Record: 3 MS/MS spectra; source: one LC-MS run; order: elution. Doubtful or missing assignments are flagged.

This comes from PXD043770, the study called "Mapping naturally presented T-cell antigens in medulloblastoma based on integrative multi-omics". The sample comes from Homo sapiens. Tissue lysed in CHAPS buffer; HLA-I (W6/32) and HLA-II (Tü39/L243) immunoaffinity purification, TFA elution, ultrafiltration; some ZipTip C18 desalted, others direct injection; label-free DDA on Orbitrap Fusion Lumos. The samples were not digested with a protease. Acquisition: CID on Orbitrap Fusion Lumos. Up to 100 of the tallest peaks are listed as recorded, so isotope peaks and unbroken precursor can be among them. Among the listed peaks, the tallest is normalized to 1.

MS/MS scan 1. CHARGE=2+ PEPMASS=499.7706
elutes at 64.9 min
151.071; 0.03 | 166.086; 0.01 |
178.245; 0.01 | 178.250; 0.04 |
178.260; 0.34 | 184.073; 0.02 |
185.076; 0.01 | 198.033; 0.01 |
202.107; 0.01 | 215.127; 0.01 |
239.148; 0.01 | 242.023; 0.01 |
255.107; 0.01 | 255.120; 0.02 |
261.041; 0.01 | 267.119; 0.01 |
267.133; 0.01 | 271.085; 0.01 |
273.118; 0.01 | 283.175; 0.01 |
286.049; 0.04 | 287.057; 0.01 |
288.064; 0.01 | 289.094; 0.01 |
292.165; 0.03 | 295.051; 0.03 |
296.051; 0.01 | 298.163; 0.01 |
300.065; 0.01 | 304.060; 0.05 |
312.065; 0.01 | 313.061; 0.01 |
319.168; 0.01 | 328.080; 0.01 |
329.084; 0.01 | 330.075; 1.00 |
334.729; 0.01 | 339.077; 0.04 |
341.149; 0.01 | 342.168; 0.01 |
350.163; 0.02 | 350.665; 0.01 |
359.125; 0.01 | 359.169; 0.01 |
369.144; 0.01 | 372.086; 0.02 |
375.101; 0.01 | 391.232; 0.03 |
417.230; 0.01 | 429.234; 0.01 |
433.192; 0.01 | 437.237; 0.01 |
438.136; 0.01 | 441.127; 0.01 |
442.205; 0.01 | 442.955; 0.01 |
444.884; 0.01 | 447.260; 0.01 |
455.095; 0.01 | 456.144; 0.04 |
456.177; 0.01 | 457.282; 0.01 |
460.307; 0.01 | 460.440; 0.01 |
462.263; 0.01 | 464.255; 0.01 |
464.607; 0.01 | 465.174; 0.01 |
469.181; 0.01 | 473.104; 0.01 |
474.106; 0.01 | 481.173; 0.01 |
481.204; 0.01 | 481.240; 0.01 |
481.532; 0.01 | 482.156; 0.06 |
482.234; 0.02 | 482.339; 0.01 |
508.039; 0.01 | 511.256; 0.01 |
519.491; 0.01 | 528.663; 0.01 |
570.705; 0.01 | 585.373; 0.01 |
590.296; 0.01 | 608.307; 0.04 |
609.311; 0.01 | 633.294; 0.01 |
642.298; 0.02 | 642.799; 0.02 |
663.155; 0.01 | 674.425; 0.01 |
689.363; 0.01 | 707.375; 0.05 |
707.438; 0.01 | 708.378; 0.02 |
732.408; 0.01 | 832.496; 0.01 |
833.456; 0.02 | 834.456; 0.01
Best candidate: YKVPPFTF
Certainty: probable, 90%
Identified fragments:
y1: 166.086
y2: 267.133
y4: 511.256
y5: 608.307
y6: 707.375
b2: 292.165
b3: 391.232
b6: 732.408
b7: 833.456
b7++: 417.230
y5-H2O: 590.296
y6-H2O: 689.363
y5 isotope: 609.311
y6 isotope: 708.378
b7 isotope: 834.456

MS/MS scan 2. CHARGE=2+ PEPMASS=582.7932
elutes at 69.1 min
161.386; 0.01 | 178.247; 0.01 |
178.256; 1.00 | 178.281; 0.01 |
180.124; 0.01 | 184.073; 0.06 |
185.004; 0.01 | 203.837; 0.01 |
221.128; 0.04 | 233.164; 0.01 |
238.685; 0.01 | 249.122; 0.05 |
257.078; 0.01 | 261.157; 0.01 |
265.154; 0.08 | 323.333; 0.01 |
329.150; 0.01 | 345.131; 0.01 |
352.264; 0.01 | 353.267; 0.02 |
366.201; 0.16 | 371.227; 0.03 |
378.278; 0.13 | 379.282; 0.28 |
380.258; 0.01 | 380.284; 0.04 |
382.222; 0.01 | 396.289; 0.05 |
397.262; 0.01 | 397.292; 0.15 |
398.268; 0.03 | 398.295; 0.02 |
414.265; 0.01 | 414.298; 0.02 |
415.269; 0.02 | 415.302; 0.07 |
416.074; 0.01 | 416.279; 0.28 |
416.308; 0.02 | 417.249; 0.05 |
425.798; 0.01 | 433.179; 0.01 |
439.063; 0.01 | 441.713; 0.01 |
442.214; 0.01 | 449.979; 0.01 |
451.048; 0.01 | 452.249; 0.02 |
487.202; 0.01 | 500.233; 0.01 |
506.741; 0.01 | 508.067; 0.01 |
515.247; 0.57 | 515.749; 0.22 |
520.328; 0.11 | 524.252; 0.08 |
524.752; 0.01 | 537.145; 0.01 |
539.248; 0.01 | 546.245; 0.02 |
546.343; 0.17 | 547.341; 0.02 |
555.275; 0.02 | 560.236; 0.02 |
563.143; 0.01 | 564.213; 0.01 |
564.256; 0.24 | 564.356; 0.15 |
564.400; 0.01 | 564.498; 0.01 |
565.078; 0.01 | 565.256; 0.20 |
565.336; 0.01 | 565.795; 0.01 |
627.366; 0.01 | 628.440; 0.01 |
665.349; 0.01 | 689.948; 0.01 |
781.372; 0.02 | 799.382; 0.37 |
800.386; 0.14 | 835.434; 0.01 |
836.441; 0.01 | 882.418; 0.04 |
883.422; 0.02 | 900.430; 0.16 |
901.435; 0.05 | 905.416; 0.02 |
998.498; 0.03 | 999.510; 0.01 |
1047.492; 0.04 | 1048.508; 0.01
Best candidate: QLEEEGITFV
Certainty: probable, 85%
Identified fragments:
y2: 265.154
y3: 366.201
y6: 665.349
b4: 500.233
b7: 799.382
b8: 900.430
b9: 1047.492
y8-H2O: 905.416
b7-H2O: 781.372
b8-H2O: 882.418
b7 isotope: 800.386
b8-H2O isotope: 883.422
b8 isotope: 901.435

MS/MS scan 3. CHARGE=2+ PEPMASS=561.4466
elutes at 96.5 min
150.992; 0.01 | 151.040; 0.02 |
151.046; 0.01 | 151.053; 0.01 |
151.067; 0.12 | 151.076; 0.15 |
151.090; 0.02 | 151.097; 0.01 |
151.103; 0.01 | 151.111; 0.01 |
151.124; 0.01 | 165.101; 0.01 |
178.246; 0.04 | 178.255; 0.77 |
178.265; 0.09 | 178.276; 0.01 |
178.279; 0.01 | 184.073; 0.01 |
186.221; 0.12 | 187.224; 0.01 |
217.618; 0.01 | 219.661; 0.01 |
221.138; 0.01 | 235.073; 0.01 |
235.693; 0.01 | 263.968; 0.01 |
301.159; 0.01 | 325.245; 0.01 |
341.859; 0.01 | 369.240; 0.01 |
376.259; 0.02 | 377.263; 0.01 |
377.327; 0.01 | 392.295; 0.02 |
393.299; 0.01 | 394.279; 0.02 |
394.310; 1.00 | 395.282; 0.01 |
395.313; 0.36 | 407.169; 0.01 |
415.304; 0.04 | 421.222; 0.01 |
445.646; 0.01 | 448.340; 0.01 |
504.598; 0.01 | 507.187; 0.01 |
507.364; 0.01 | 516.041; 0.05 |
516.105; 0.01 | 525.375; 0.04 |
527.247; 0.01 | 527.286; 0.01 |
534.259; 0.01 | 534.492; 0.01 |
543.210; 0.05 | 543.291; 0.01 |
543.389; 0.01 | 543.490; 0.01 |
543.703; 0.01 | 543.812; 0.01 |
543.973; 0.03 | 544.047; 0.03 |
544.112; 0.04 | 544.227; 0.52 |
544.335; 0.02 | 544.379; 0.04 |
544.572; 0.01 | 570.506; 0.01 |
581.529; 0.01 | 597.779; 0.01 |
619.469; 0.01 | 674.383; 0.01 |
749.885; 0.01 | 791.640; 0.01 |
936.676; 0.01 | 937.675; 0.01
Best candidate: unidentified